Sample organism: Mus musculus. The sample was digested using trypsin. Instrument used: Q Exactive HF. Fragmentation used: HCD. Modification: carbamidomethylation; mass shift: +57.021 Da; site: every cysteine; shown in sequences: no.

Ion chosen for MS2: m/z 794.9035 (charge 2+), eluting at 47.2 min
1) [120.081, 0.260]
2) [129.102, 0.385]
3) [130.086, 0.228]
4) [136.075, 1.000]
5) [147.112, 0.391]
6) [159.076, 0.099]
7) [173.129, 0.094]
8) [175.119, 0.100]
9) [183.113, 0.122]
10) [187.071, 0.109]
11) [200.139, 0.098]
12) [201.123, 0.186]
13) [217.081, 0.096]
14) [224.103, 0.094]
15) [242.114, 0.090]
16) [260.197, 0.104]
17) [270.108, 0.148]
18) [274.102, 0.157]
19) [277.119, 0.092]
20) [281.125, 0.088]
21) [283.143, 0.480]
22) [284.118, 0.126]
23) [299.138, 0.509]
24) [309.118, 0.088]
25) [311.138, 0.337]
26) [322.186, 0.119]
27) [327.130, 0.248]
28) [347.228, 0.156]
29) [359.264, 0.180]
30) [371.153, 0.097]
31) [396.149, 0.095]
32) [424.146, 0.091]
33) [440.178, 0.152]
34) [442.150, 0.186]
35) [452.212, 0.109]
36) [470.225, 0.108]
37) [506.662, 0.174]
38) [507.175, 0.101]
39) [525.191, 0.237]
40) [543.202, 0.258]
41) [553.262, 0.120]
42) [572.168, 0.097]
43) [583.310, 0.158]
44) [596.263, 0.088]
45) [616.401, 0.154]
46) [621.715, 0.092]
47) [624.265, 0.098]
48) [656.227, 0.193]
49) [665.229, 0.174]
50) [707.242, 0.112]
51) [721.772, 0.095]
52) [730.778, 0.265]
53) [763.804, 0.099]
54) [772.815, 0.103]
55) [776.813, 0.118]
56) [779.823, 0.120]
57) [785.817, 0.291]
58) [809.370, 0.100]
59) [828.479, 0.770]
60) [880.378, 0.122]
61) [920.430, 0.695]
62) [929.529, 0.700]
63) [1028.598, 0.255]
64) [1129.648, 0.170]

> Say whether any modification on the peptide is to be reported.
No.

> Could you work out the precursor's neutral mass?
1587.792 Da, calculated as (m/z − 1.00728) × 2.

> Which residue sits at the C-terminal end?
K, that is, lysine.

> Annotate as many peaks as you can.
{"y1": 147.112, "y3": 359.264, "y6": 616.401, "y8": 828.479, "y9": 929.529, "y10": 1028.598, "y11": 1129.648, "b2": 187.071, "y1-H2O": 129.102, "y1-NH3": 130.086, "b3-H2O": 270.108, "b4-H2O": 327.130, "b6-H2O": 543.202, "a2": 159.076, "internal-TGD": 274.102, "internal-PDAS": 371.153, "internal-PDASV": 470.225, "internal-PDASVL": 583.310}

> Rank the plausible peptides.
EGTGDTVTPDASVLVK
Reliability: firm
Runners-up: -

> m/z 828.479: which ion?
The signal at m/z 828.479 is annotated y8: the last 8 residues (PDASVLVK), charge 1+.

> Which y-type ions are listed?
y1, y3, y6, y8, y9, y10 and y11.